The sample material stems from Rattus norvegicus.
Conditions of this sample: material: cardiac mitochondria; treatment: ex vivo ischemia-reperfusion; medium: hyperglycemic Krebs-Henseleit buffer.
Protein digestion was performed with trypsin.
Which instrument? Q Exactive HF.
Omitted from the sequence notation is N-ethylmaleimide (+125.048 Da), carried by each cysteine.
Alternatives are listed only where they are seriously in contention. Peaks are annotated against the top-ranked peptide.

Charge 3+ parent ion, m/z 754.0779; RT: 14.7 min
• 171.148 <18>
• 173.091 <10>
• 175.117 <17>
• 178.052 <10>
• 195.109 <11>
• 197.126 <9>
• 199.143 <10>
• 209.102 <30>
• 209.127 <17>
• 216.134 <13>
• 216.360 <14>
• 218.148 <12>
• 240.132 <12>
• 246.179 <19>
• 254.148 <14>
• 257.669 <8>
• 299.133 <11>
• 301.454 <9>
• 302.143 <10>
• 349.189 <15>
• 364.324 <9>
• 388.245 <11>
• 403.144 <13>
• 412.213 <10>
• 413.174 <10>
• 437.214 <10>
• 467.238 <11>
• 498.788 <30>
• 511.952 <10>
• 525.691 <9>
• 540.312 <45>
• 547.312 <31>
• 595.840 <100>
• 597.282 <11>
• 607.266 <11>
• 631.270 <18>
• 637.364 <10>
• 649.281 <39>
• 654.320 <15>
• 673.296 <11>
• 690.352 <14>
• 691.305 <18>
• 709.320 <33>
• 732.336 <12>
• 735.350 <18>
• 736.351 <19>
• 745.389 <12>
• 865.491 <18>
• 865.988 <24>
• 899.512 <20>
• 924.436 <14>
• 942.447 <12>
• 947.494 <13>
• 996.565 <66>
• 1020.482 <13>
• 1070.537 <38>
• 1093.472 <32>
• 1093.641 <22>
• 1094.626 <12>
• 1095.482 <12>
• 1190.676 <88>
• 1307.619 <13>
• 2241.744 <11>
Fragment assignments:
246.179  y2 +VK
899.512  y8
996.565  y9 +P
498.788  y9++
547.312  y10++ +P
1190.676  y11 +P
595.840  y11++
865.491  y16++
403.144  b4
942.447  b9
1070.537  b10 +K
924.436  b9-H2O
173.091  a2
412.213  int PVSQ
540.312  int PVSQK
637.364  int PVSQKP
865.988  y16++ isotope
Match: EADSKPVSQKPPPPAEKVEVK
How sure: strong, 90%
Other possibilities: none
Elemental formula: C100H166N26O33
Precursor mass error: +0.4 ppm
Bond coverage: 8 of 20
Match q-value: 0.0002
Protein: BAG family molecular chaperone regulator 3 (Bag3, A6IA08)
Position in protein: 347-367
Species: Rattus norvegicus
Residues whose order the peaks leave open: E1-S4, P6-Q9, P14-E19, V20-K21